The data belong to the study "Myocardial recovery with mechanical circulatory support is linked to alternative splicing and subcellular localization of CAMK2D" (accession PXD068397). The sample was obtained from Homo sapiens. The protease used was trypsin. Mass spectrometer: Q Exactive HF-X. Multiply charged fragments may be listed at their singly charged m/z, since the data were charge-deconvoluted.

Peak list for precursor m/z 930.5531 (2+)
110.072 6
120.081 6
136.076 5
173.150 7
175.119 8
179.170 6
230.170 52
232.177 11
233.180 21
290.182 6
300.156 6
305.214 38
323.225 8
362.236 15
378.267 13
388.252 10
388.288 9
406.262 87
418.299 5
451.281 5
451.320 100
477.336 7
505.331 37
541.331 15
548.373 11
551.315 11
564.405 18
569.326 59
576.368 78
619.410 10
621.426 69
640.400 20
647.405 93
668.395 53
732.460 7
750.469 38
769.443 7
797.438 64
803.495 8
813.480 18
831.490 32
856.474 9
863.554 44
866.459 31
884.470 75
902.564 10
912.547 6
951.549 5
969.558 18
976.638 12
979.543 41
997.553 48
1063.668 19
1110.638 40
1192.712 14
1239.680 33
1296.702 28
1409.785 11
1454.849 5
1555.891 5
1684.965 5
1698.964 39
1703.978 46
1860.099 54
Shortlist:
- [+304.2071]-TYVESILEGIK[+304.2071] (confidence 0.99)
Chemical formula: C73[13C]14H144N14[15N]4O25; Error: +0.8 ppm; Share of listed intensity explained: 65%; From protein: N6-Methyl-AMP deaminase (MAPDA, Q6DHV7); Residues: 120-130; Organism: Homo sapiens; Measured neutral mass: 1859.092 Da
Ion assignments:
- 136.076: imm. Y
- 300.156: internal-LEG
- 305.214: intact tag
- 378.267: a1
- 406.262: b1
- 451.320: y1
- 541.331: a2
- 551.315: b2-H2O
- 564.405: y2
- 569.326: b2
- 621.426: y3
- 640.400: a3
- 668.395: b3
- 732.460: y4-H2O
- 750.469: y4
- 769.443: a4
- 797.438: b4
- 856.474: a5
- 863.554: y5
- 866.459: b5-H2O
- 884.470: b5
- 969.558: a6
- 976.638: y6
- 979.543: b6-H2O
- 997.553: b6
- 1063.668: y7
- 1110.638: b7
- 1192.712: y8
- 1239.680: b8
- 1296.702: b9
- 1409.785: b10
- 1454.849: y10
- 1860.099: parent